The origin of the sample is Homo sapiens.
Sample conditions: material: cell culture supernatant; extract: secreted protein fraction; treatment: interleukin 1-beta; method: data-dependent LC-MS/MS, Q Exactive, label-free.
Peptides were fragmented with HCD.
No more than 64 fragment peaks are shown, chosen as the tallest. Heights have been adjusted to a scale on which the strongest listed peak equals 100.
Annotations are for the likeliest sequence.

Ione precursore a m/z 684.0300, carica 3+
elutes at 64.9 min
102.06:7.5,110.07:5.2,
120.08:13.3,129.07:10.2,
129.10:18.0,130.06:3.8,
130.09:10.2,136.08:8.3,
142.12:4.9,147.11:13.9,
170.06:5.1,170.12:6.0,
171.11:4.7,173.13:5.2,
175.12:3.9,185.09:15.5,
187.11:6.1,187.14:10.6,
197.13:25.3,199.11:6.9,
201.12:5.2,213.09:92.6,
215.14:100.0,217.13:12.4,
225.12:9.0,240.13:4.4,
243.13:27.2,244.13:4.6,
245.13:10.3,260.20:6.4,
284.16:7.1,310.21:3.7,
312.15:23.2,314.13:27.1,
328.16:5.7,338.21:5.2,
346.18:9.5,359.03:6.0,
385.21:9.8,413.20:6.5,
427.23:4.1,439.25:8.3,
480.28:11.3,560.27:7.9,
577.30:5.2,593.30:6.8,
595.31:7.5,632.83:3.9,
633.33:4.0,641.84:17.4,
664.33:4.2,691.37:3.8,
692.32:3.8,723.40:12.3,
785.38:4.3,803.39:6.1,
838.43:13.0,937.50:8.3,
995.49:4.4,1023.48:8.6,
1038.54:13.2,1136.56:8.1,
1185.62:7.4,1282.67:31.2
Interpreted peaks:
147.11  y(1) +K
260.20  y(2) +I
480.28  y(4) +GY
595.31  y(5) +D
723.40  y(6) +K
838.43  y(7) +D
937.50  y(8) +V
1038.54  y(9) +T
1185.62  y(10) +F
1282.67  y(11) +P
641.84  y(11)++
691.37  y(12)++ +V
243.13  b(2) +EI
129.10  y(1)-H2O
130.09  y(1)-NH3
577.30  y(5)-H2O
632.83  y(11)-H2O++
225.12  b(2)-H2O
338.21  b(3)-H2O
439.25  b(4)-H2O
102.06  a(1)
215.14  a(2)
171.11  internal TP-CO
173.13  internal TV-CO
185.09  internal PD-CO
197.13  internal VP
199.11  internal TP
201.12  internal TV
213.09  internal PD
217.13  internal PF-CO
245.13  internal PF
312.15  internal PDV
314.13  internal TPD
328.16  internal PFT-H2O
346.18  internal PFT
413.20  internal TPDV
560.27  internal PFTVD
120.08  F immonium
136.08  Y immonium
633.33  y(11)-H2O++ iso1
Assignment: EIITPDVPFTVDKDGYIK
Probability correct: 0.99
Modified residues: none | Monoisotopic mass: 2049.0670 Da | Error: +0.6 ppm | Backbone bonds with an ion: 12 of 17 | Protein: Calsyntenin-1 (CLSTN1, O94985) | Location: 203-220 | Organism: Homo sapiens | Observed mass: 2049.068 Da | Order taken from the database: E1-I2, I3-D6, G15-Y16